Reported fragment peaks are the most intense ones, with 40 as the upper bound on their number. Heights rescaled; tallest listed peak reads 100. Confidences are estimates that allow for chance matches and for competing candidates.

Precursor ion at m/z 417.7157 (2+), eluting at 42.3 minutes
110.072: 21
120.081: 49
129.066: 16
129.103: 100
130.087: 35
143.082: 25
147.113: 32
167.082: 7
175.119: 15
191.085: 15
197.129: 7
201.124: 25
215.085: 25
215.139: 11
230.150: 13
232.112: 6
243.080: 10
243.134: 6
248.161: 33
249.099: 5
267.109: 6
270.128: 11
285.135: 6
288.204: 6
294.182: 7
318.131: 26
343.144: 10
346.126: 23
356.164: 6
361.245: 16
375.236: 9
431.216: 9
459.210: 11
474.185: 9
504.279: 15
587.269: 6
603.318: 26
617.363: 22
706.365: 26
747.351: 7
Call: GAMT(-h2o)MLTK, probable
Formula: C35H63N9O10S2
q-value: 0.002
Protein: Carbonyl reductase [NADPH] 2 (Cbr2, P08074)
Organism: Mus musculus
Measured neutral mass: 833.417 Da
Stretches of unproven order: G1-A2, M3-T4
Peak assignments: 129.066 (b2), 129.103 (y1-H2O), 130.087 (y1-NH3), 147.113 (y1), 230.150 (y2-H2O), 232.112 (a3), 248.161 (y2), 343.144 (b4), 346.126 (internal MT(-h2o)M), 361.245 (y3), 459.210 (internal MT(-h2o)ML), 474.185 (b5), 587.269 (b6), 706.365 (y6)

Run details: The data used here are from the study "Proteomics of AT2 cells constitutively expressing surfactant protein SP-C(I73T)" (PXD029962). Source organism: Mus musculus. Recorded for this sample: strain: C57BL/6J; material: isolated lung alveolar type 2 cells; genotype: Sftpc I73T knock-in with Emc3 deletion in AT2 cells (I73T/CreERT;Emc3 flox/flox). Enzyme: trypsin. The peptide ions were fragmented by HCD; the mass spectrometer was Q Exactive HF.